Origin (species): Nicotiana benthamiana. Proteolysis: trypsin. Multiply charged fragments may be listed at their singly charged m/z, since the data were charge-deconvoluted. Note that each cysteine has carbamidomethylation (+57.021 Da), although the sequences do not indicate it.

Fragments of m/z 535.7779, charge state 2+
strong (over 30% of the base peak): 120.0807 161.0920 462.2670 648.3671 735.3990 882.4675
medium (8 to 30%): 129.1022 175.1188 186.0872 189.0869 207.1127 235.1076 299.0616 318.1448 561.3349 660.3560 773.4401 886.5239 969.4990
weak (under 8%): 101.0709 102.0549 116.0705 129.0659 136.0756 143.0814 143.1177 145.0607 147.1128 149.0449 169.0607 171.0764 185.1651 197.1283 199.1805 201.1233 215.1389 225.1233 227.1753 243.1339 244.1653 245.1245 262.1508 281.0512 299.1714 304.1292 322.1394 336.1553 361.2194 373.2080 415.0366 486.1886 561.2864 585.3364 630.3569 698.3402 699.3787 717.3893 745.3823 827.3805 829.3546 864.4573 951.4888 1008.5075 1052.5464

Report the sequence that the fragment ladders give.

The precursor ion at m/z 535.7779 carries charge 2+, so its neutral mass is 1069.541 Da.

Stepping through the y ions from the C-terminus, beginning from water plus a proton (19.018):
y1 175.1188: +156.1010 = R
y2 262.1508: +87.0320 = S
y3 361.2194: +99.0686 = V
y4 462.2670: +101.0476 = T
y5 561.3349: +99.0679 = V
y6 648.3671: +87.0322 = S
y7 735.3990: +87.0319 = S
y8 882.4675: +147.0685 = F
y9 969.4990: +87.0315 = S
Going from the last y ion to the whole peptide (MH+): 101.05 = T

Beginning at a proton (1.007), read the b ions from the N-terminus:
b2 189.0869: +188.0796 = perhaps G + M, or S + T (order unknown)
b3 336.1553: +147.0684 = F

TSFSSVTVSR is the matched peptide, and its calculated mass is 1069.540 Da.

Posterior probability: 99%
Peak identities: 175.1188 y1, 262.1508 y2, 361.2194 y3, 462.2670 y4, 561.3349 y5, 648.3671 y6, 735.3990 y7, 882.4675 y8, 969.4990 y9, 189.0869 b2, 336.1553 b3, 245.1245 y2-NH3, 630.3569 y6-H2O, 717.3893 y7-H2O, 864.4573 y8-H2O, 951.4888 y9-H2O, 171.0764 b2-H2O, 318.1448 b3-H2O, 161.0920 a2, 201.1233 int. VT, 207.1127 int. SF-CO, 235.1076 int. SF, 304.1292 int. SFS-H2O, 322.1394 int. SFS, 120.0807 imm F